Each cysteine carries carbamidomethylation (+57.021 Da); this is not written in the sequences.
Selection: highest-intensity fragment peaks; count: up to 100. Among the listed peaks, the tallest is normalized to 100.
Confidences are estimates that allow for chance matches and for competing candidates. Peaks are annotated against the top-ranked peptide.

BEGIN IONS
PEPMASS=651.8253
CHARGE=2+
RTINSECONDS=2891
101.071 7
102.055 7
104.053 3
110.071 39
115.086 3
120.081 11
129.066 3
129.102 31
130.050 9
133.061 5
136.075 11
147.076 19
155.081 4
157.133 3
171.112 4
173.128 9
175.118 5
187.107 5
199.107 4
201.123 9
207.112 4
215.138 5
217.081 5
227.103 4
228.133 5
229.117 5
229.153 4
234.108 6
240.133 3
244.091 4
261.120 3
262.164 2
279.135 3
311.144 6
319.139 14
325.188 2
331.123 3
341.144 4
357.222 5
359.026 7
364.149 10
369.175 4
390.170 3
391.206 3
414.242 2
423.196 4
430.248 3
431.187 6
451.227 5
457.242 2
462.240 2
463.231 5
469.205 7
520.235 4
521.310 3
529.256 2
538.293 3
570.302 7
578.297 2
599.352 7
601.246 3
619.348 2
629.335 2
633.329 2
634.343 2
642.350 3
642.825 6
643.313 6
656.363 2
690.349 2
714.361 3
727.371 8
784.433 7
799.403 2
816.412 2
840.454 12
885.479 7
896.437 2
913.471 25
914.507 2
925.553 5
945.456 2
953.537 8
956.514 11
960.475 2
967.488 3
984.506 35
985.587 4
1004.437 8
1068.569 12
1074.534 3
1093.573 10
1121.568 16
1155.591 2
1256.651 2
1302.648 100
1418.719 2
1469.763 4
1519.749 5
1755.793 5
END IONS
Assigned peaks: {"101.071": "Imm-Q", "102.055": "Imm-E", "110.071": "Imm-H", "136.075": "Imm-Y", "319.139": "y2", "357.222": "b3", "390.170": "y3", "457.242": "b8^2", "599.352": "b5", "642.825": "precursor-H2O^2", "643.313": "precursor-NH3^2", "656.363": "b6", "784.433": "b7", "885.479": "a8", "896.437": "b8-NH3", "913.471": "b8", "956.514": "a9", "967.488": "b9-NH3", "984.506": "b9", "1093.573": "a10", "1121.568": "b10", "1302.648": "precursor"}
Rank 1: RSLLEGQEAHY [almost certain]
PTMs: none | Error: -0.3 ppm | Share of listed intensity explained: 46% | Cleavages seen: 7 of 10 | Source protein: Keratin, type I cytoskeletal 19 (Krt19, P19001) | Location: 384-394 | Taxon: Mus musculus | Residues the ladder does not order: R1-L3, L4-E5

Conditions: Material from Mus musculus was analysed. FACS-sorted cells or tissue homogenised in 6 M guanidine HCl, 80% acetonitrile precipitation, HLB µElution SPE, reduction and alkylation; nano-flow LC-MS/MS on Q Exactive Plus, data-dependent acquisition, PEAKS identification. The peptides went into the measurement without being digested by a protease.